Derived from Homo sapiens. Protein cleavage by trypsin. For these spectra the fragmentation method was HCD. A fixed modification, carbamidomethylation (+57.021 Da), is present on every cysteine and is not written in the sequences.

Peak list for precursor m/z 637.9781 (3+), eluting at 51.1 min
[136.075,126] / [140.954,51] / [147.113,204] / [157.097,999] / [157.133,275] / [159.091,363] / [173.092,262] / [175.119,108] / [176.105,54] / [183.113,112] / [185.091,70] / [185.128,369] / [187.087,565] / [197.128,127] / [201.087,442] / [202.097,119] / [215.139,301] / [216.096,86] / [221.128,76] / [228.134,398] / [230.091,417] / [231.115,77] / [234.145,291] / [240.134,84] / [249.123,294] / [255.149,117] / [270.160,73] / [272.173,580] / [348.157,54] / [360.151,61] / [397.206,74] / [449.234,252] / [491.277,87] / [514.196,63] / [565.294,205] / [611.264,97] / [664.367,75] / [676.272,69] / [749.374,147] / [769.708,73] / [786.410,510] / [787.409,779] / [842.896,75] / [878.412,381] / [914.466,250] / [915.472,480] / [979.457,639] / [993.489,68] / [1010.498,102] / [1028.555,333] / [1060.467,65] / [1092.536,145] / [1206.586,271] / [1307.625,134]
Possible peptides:
* [Carbamyl]-IAEFTTNLTEEEEKSK, 99%
Modifications: carbamylation on the N-terminus; Calculated monoisotopic mass: 1910.9109 Da; Mass error: +0.8 ppm; Explained intensity: 31%; Bond coverage: 11 of 15; Source protein: Myosin-9 (MYH9, P35579); Residues: 1001-1016
Peak annotations:
y1+ 147.113
y2+ 234.145
y4+ 491.277
y6+ 749.374
y7+ 878.412
y8+ 979.457
y9+ 1092.536
y10+ 1206.586
y11+ 1307.625
y14++ 842.896
b1+ 157.097
b2+ 228.134
AEF internal 348.157